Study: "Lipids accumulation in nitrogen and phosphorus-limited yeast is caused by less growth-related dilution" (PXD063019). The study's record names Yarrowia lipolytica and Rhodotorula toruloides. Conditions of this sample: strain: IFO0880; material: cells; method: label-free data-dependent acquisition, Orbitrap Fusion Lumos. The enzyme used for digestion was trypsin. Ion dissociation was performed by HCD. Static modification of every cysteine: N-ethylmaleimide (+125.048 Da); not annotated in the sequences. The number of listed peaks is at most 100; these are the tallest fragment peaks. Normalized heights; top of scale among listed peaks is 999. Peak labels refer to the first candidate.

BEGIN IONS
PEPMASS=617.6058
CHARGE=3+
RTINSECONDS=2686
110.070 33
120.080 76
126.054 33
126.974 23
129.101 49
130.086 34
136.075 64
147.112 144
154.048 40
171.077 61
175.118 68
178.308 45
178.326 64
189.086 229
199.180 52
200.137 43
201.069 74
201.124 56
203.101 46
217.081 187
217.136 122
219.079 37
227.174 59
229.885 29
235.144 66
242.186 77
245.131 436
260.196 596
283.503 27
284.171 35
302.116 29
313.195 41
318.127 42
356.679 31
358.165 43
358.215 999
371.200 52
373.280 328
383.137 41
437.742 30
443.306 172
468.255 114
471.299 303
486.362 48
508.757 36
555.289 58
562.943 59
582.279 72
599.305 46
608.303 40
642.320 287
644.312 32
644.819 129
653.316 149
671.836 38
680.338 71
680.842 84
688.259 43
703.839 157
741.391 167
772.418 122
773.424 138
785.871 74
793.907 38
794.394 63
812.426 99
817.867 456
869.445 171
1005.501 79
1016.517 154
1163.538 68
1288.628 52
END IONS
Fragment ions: 147.11 y1, 284.17 y2, 371.20 y3, 468.26 y4, 555.29 y5, 642.32 y6, 741.39 y7, 812.43 y8, 869.45 y9, 1016.52 y10, 508.76 y10^2, 1163.54 y11, 582.28 y11^2, 653.32 y13^2, 703.84 y14^2, 817.87 y15^2, 217.08 b2, 688.26 b6, 129.10 y1-H2O, 130.09 y1-NH3, 644.31 y13-H2O^2, 671.84 y14-CH4SO^2, 785.87 y15-CH4SO^2, 189.09 a2, 110.07 immonium H, 120.08 immonium F
Suggested sequence: SECTAAM(+15.99)FGAVSSPSHK (very strong, 99%)
Mods: oxidation on M7 | Chemical formula: C77H119N21O28S2 | Calculated monoisotopic mass: 1849.7975 Da | Error: -1.0 ppm | Share of listed intensity explained: 37% | Backbone bonds with an ion: 14 of 16